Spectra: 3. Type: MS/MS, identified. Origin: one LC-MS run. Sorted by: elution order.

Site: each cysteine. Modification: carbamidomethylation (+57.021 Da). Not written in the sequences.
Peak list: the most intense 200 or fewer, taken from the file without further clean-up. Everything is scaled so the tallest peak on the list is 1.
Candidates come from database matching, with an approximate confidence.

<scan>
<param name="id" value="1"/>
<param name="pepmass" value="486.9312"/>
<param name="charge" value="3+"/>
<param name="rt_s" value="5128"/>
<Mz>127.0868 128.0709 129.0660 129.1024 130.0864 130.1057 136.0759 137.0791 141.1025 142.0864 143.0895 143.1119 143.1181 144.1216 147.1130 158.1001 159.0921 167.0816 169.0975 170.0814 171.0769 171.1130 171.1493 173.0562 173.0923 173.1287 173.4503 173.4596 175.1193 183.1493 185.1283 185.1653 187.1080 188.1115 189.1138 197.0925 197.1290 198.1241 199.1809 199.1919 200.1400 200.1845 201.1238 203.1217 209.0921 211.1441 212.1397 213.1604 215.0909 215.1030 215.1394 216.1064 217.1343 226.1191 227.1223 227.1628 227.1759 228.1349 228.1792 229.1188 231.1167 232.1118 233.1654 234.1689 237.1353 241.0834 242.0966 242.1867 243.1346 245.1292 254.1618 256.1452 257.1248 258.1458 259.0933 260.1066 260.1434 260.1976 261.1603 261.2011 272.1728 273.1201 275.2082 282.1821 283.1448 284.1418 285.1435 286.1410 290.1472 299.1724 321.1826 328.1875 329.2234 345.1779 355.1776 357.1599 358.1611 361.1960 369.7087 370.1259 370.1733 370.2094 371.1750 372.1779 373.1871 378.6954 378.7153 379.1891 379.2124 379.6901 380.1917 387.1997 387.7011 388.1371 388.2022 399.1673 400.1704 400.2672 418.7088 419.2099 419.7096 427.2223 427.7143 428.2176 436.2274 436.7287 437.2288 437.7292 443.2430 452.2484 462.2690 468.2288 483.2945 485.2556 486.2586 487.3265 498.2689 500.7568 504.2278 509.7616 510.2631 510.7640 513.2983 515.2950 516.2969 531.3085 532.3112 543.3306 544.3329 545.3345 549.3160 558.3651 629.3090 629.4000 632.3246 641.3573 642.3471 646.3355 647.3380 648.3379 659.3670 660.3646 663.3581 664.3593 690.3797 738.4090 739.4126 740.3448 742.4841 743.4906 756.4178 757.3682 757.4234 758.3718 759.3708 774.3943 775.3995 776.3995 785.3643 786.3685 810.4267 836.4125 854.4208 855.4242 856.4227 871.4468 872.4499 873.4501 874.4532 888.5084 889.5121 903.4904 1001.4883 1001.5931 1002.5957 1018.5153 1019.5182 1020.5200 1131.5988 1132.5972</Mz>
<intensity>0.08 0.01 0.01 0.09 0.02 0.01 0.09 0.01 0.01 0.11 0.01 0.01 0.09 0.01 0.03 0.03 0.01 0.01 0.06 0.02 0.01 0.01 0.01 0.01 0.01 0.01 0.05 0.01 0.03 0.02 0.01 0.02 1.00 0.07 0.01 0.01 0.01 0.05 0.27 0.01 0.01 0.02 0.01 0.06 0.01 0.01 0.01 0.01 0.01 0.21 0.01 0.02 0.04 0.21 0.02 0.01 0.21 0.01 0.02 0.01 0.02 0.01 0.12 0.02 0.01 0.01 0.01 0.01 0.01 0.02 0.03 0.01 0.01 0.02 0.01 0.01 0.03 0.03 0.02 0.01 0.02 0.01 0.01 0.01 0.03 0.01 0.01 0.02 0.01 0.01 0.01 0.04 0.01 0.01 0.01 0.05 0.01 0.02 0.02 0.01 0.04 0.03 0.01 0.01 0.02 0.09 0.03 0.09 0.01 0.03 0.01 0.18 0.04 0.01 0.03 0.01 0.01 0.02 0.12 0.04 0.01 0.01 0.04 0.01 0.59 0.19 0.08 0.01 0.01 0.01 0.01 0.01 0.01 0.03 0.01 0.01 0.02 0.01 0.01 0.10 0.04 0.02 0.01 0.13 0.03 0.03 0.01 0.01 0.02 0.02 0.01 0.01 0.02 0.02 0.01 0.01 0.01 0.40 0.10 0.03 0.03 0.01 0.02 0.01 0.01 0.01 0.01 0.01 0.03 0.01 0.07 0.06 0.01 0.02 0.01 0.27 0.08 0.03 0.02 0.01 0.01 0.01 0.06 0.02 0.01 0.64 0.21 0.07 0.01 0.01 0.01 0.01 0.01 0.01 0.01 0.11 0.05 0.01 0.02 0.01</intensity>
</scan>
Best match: DVILFPQMKPRD
Estimated confidence: 0.99
Modifications: none | Molecular formula: C66H107N17O18S | Precursor error: +1.2 ppm | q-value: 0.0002
Peaks accounted for: 187.11 [a2], 871.45 [y7], 436.23 [y7²⁺], 646.34 [y5], 199.18 [int IL-CO], 774.39 [y6], 215.10 [b2], 226.12 [int PQ], 227.18 [int IL], 872.45 [y7 isotope], 436.73 [y7²⁺ isotope], 387.20 [y3], 515.30 [y4], 233.17 [int LF-CO], 1018.52 [y8], 509.76 [y8²⁺], 647.34 [y5 isotope], 379.19 [y6-NH3²⁺], 378.70 [y6-H2O²⁺], 775.40 [y6 isotope], 437.23 [y7²⁺ 2nd isotope], 873.45 [y7 2nd isotope], 188.11 [a2 isotope], 757.37 [y6-NH3], 854.42 [y7-NH3], 357.16 [int PQM], 198.12 [int PQ-CO], 1019.52 [y8 isotope], 217.13 [int FP-CO], 510.26 [y8²⁺ isotope], 370.17 [y3-NH3], 427.71 [y7-NH3²⁺], 328.19 [b3], 254.16 [int PR], 388.20 [int QMK], 379.69 [y6-NH3²⁺ isotope], 485.26 [int PQMK], 516.30 [y4 isotope], 648.34 [y5 2nd isotope], 776.40 [y6 2nd isotope], 260.14 [int MK], 373.19 [int FPQ], 245.13 [int FP], 200.18 [int IL-CO isotope], 629.31 [y5-NH3], 261.16 [int LF], 510.76 [y8²⁺ 2nd isotope], 185.17 [int VI-CO], 228.18 [int IL isotope], 1131.60 [y9], 758.37 [y6-NH3 isotope], 498.27 [y4-NH3], 855.42 [y7-NH3 isotope], 216.11 [b2 isotope], 234.17 [int LF-CO isotope], 227.12 [int PQ isotope], 738.41 [int PQMKPR], 371.18 [y3-NH3 isotope], 513.30 [int MKPR], 1020.52 [y8 2nd isotope], 500.76 [y8-H2O²⁺], 504.23 [int FPQM], 874.45 [y7 3rd isotope], 437.73 [y7²⁺ 3rd isotope], 428.22 [y7-NH3²⁺ isotope], 260.11 [int QM], 273.12 [y2-NH3], 290.15 [y2], 427.22 [y7-H2O²⁺], 1001.49 [y8-NH3], 759.37 [y6-NH3 2nd isotope], 232.11 [int QM-CO], 213.16 [int VI], 739.41 [int PQMKPR isotope], 486.26 [int PQMK isotope], 856.42 [y7-NH3 2nd isotope], 189.11 [a2 2nd isotope], 1132.60 [y9 isotope], 380.19 [y6-NH3²⁺ 2nd isotope], 358.16 [int PQM isotope], 197.09 [b2-H2O]

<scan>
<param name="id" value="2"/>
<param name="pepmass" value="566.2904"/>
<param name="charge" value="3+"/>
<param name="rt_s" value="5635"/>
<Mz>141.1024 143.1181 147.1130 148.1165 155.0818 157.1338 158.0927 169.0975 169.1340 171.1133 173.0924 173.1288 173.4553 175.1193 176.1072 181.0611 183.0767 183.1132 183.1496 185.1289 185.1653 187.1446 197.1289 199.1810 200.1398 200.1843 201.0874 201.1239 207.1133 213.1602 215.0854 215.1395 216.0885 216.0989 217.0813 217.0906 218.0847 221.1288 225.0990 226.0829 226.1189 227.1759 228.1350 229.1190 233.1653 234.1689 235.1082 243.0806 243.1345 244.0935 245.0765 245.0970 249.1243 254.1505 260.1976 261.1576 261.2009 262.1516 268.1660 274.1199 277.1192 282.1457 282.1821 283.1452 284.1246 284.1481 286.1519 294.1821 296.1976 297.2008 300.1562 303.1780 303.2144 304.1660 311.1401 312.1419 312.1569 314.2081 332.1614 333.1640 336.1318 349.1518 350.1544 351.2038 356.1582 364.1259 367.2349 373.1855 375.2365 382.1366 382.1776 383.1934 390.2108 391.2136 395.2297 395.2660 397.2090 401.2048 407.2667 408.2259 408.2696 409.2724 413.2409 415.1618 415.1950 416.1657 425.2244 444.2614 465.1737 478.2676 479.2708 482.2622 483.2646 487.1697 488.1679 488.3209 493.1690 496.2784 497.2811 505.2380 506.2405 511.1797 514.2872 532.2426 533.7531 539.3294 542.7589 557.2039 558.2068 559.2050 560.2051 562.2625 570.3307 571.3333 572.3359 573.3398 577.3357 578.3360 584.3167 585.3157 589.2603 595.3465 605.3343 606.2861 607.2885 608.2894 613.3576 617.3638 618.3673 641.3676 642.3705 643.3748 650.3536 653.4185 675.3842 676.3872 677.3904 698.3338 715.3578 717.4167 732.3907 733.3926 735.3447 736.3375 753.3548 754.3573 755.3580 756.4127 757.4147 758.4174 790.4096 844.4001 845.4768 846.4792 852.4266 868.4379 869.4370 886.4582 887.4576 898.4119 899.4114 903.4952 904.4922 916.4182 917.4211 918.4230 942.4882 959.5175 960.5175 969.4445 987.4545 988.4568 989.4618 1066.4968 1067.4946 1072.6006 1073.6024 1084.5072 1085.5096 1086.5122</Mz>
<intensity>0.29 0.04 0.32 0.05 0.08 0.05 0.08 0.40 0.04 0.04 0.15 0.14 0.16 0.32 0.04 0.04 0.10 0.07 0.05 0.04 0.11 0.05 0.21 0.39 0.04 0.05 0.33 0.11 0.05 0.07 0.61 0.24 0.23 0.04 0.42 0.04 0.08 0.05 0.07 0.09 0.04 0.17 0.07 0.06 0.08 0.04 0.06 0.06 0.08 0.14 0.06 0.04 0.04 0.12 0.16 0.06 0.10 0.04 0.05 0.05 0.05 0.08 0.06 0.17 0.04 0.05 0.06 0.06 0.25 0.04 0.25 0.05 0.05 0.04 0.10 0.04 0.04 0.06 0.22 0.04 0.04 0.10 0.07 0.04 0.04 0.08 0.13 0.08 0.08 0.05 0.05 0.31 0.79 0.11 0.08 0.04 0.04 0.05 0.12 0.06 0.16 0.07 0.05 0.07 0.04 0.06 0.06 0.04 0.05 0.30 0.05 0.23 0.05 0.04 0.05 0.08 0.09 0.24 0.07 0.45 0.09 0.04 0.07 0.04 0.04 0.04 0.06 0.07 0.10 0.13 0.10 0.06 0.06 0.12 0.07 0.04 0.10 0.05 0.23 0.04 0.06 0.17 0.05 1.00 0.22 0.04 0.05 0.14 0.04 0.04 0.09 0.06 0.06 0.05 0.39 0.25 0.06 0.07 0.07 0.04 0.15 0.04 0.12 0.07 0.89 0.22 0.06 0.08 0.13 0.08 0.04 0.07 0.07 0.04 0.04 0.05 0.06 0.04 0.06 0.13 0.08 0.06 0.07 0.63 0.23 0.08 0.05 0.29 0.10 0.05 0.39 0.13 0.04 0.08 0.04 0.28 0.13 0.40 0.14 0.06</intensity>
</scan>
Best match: EAVITVPAYFTDSQR
Estimated confidence: 0.99
Modifications: none | Molecular formula: C76H117N19O25 | Precursor error: +1.5 ppm | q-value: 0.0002
Peaks accounted for: 606.29 [y5], 753.35 [y6], 390.21 [y3], 916.42 [y7], 505.24 [y4], 1084.51 [y9], 987.45 [y8], 201.09 [b2], 175.12 [y1], 296.20 [int VIT-H2O], 300.16 [b3], 496.28 [b5-H2O], 917.42 [y7 isotope], 754.36 [y6 isotope], 332.16 [int PAY], 607.29 [y5 isotope], 595.35 [b6-H2O], 173.09 [a2], 1085.51 [y9 isotope], 988.46 [y8 isotope], 898.41 [y7-H2O], 735.34 [y6-H2O], 391.21 [y3 isotope], 183.08 [b2-H2O], 506.24 [y4 isotope], 1066.50 [y9-H2O], 918.42 [y7 2nd isotope], 395.23 [b4-H2O], 373.19 [y3-NH3], 282.15 [b3-H2O], 899.41 [y7-H2O isotope], 158.09 [y1-NH3], 497.28 [b5-H2O isotope], 514.29 [b5], 542.76 [y9²⁺], 286.15 [y2-NH3], 314.21 [int VIT], 1086.51 [y9 2nd isotope], 755.36 [y6 2nd isotope], 589.26 [y5-NH3], 413.24 [b4], 969.44 [y8-H2O], 382.18 [int AYF], 303.18 [y2], 613.36 [b6], 268.17 [int VPA], 1067.49 [y9-H2O isotope], 533.75 [y9-H2O²⁺], 989.46 [y8 2nd isotope], 297.20 [int VIT-H2O isotope], 608.29 [y5 2nd isotope], 333.16 [int PAY isotope]
Apparently also in the isolation window: IILDPGLGFGK (2+), giving 147.11 [y1], 227.18 [b2], 351.20 [y3], 408.23 [y4], 675.38 [y7], 790.41 [y8], 903.50 [y9]

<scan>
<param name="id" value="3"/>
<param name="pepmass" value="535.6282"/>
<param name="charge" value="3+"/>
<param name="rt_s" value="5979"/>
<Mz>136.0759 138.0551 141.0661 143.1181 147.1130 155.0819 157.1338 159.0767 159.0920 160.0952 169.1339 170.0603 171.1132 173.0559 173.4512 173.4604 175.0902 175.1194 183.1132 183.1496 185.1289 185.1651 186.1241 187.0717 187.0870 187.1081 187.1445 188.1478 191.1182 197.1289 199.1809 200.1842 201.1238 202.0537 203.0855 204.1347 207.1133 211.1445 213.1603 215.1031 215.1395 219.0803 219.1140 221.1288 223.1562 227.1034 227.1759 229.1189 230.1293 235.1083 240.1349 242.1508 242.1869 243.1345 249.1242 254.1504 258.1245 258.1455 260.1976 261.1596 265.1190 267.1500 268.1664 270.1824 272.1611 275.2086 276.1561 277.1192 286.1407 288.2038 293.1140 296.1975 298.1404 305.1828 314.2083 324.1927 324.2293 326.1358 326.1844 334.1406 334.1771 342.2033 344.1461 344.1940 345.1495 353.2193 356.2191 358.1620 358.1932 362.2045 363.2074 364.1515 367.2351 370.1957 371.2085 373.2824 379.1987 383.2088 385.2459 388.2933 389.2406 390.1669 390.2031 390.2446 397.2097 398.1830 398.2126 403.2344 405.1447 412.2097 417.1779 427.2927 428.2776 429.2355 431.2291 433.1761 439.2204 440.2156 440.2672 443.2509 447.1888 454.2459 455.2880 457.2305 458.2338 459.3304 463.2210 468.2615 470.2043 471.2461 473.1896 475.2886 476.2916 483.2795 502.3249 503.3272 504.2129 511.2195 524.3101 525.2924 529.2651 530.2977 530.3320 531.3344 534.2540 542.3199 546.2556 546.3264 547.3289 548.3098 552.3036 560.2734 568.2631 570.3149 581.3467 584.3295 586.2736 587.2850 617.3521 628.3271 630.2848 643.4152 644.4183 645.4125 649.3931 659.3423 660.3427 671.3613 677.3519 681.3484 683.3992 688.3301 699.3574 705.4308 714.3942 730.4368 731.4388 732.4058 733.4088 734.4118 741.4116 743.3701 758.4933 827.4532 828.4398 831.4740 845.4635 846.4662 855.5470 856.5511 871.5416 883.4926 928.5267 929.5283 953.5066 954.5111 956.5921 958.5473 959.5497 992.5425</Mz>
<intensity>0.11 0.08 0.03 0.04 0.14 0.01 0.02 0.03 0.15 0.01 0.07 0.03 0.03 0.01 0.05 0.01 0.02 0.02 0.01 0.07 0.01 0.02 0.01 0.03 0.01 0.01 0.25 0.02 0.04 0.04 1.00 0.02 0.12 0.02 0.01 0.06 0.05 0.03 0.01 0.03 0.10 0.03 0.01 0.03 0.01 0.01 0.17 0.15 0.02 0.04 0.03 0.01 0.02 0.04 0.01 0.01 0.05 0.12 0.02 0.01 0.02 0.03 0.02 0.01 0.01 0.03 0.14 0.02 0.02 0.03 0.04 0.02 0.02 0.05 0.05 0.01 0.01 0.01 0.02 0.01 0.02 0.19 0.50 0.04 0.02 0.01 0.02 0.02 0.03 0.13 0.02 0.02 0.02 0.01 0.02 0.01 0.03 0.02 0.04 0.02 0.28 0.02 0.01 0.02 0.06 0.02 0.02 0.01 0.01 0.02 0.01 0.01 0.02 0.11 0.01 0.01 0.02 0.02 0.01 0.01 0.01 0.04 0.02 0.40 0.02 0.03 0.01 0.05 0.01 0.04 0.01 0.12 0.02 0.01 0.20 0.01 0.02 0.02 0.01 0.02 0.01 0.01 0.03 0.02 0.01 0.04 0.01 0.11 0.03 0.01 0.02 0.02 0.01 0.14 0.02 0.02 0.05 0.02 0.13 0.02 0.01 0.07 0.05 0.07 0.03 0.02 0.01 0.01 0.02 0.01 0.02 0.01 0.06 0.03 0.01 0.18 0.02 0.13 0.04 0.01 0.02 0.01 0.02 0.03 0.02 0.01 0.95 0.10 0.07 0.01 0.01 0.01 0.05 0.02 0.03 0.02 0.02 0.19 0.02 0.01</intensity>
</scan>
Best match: TIVAYEPVWAIGTGK
Estimated confidence: 0.99
Modifications: none | Molecular formula: C76H117N17O21 | Precursor error: +1.1 ppm | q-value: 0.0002
Peaks accounted for: 187.14 [a2], 159.09 [imm(W)], 147.11 [y1], 362.20 [y4], 732.41 [y7], 475.29 [y5], 136.08 [imm(Y)], 546.33 [y6], 215.14 [b2], 204.13 [y2], 314.21 [b3], 928.53 [y9], 305.18 [y3], 733.41 [y7 isotope], 385.25 [b4], 197.13 [b2-H2O], 344.19 [y4-H2O], 547.33 [y6 isotope], 358.19 [y7-NH3²⁺], 367.24 [b4-H2O], 659.34 [b6-H2O], 476.29 [y5 isotope], 188.15 [a2 isotope], 363.21 [y4 isotope], 929.53 [y9 isotope], 677.35 [b6], 296.20 [b3-H2O], 187.11 [y2-NH3], 714.39 [y7-H2O], 831.47 [y8], 160.10 [imm(W) isotope], 186.12 [y2-H2O], 548.31 [b5], 734.41 [y7 2nd isotope], 530.30 [b5-H2O], 660.34 [b6-H2O isotope], 431.23 [y12³⁺]
Apparently also in the isolation window: LIDLDILEK (2+), giving 227.18 [b2], 276.16 [y2], 342.20 [b3], 389.24 [y3], 455.29 [b4], 502.32 [y4], 570.31 [b5], 617.35 [y5], 683.40 [b6], 730.44 [y6], 845.46 [y7], 958.55 [y8]

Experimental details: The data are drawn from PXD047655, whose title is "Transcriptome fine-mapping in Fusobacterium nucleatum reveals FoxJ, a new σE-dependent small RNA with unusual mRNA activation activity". The sample material stems from Fusobacterium nucleatum subsp. nucleatum ATCC 23726. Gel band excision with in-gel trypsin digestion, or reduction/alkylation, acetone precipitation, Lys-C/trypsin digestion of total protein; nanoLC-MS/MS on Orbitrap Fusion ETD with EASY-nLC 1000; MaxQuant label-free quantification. Sample conditions: strain: ATCC 23726; material: cells; genome: NZ_CP028109.1. Cleaved with trypsin. Fragmentation was carried out by HCD, with Orbitrap Fusion as the instrument.